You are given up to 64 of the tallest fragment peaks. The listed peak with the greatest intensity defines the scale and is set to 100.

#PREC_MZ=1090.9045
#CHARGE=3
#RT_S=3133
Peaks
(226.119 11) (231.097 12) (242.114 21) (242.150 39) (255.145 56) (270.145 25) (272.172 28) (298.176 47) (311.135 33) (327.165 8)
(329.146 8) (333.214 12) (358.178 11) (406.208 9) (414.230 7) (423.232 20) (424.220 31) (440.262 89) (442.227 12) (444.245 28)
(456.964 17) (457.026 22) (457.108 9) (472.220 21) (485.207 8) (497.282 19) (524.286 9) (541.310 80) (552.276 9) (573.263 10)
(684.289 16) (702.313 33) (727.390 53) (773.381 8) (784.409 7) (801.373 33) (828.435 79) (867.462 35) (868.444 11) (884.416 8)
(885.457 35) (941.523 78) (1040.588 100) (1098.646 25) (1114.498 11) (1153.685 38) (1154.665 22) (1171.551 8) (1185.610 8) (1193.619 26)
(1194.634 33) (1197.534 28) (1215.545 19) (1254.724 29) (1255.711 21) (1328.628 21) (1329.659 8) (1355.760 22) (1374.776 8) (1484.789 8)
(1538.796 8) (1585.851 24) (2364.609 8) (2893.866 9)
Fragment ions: y(2) = 272.172; y(4) = 440.262; y(5) = 541.310; y(6) = 727.390; y(7) = 828.435; y(8) = 941.523; y(9) = 1040.588; y(11) = 1254.724; y(12) = 1355.760; y(14) = 1585.851; y(21) 2+ = 1193.619; b(4) = 444.245; y(2)-NH3 = 255.145; y(4)-NH3 = 423.232; y(5)-NH3 = 524.286; y(7)-NH3 2+ = 406.208; b(3)-H2O = 298.176; b(9)-H2O = 867.462; b(9)-NH3 = 868.444; internal QP = 226.119; internal TE = 231.097; internal PGS = 242.114; internal LQ = 242.150; internal TPA = 270.145; internal PGSS = 329.146; internal PPY = 358.178; internal PGSSI = 442.227; internal PPYN = 472.220; internal PPYNT = 573.263; internal PPYNTE = 702.313
First choice: TTLQPGSSIPPYNTEVTETTIVITWTPAPR
Match confidence: fairly high, 90%
Competing matches: n/a
PTMs: none
Molecular formula: C147H232N36O48
Mass error: +3.0 ppm
Backbone bonds with an ion: 12 of 29
Species: Homo sapiens
Observed mass: 3269.692 Da
Order not fixed by the main ion series: T1-Q4, P5-I9, P10-V16, T17-E18, T20-I21, P27-A28, P29-R30

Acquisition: Organism of origin: Homo sapiens. Fragmented by HCD.